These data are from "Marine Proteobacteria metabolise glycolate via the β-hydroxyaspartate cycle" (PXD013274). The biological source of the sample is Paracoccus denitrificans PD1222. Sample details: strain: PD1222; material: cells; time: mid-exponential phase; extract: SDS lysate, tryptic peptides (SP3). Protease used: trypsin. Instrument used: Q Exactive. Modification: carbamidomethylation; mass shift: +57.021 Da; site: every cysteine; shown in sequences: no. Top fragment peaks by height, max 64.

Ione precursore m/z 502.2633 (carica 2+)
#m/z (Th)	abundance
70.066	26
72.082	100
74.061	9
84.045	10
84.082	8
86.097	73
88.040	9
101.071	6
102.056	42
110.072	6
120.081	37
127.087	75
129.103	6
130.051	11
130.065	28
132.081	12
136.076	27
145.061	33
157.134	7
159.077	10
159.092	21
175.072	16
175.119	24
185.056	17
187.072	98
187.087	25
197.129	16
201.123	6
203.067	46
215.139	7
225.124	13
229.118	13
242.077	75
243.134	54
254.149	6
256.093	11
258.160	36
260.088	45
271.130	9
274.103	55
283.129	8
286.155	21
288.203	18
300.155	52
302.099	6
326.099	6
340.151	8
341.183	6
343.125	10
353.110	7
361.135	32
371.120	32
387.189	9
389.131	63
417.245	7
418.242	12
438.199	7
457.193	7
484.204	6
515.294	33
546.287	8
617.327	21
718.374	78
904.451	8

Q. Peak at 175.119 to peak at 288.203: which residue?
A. The spacing comes out at 113.084. That corresponds to leucine or isoleucine (L/I), residue mass 113.084.

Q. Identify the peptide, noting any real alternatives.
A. VWTAEELR
Estimated probability: 99%
Close rivals: none close

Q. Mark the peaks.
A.
72.08	immonium V
74.06	immonium T
84.05	immonium E-18
86.10	immonium L/I
102.06	immonium E
159.09	immonium W
175.12	y1
258.16	a2
286.16	b2
288.20	y2
417.25	y3
546.29	y4
617.33	y5
718.37	y6
904.45	y7

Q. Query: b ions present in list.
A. b2.

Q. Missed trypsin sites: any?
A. None were missed.

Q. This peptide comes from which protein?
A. cysteine-S-conjugate beta-lyase (Pden_0648, A1AZR6), residues 180 to 187.

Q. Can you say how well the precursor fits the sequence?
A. Computed m/z 502.2640, giving -1.4 ppm error.